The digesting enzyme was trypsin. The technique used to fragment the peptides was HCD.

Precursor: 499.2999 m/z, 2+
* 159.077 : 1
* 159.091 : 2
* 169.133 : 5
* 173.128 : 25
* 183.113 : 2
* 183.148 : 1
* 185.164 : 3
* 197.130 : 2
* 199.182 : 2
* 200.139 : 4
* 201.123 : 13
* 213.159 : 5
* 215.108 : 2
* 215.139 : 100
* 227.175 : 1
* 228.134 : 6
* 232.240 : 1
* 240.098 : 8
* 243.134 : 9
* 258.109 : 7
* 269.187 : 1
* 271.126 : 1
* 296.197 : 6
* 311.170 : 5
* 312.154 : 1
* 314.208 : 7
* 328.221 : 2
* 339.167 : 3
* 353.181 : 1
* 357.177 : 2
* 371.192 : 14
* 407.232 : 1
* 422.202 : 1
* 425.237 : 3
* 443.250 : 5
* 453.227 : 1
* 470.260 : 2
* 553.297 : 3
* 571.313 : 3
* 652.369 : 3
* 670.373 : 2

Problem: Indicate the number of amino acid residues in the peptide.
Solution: Residue count: 9.

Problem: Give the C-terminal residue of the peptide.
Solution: Valine, V.

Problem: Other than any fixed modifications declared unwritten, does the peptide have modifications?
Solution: No, there is none to report.

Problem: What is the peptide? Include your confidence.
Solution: TVLEQVLPV - almost certain, 99%

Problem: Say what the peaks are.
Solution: 215.139 (y2) | 173.128 (a2) | 371.192 (internal-LEQ) | 201.123 (b2) | 243.134 (internal-LE) | 240.098 (internal-EQ-18) | 314.208 (b3) | 258.109 (internal-EQ) | 228.134 (internal-QV) | 296.197 (b3-18) | 443.250 (b4) | 213.159 (internal-VL) | 200.139 (internal-QV-28) | 425.237 (b4-18) | 652.369 (b6-18) | 571.313 (b5) | 185.164 (internal-VL-28) | 553.297 (b5-18) | 339.167 (internal-EQV-18) | 470.260 (internal-VLEQ) | 328.221 (y3) | 357.177 (internal-EQV) | 197.130 (y2-18) | 183.113 (b2-18) | 670.373 (b6) | 353.181 (internal-LEQ-18)

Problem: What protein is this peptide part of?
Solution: DnaJ heat shock protein family (Hsp40) member B1 (DNAJB1, A0A9L0R2C2), residues 307 to 315.

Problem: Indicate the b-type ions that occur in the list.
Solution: b2, b3, b4, b5 and b6.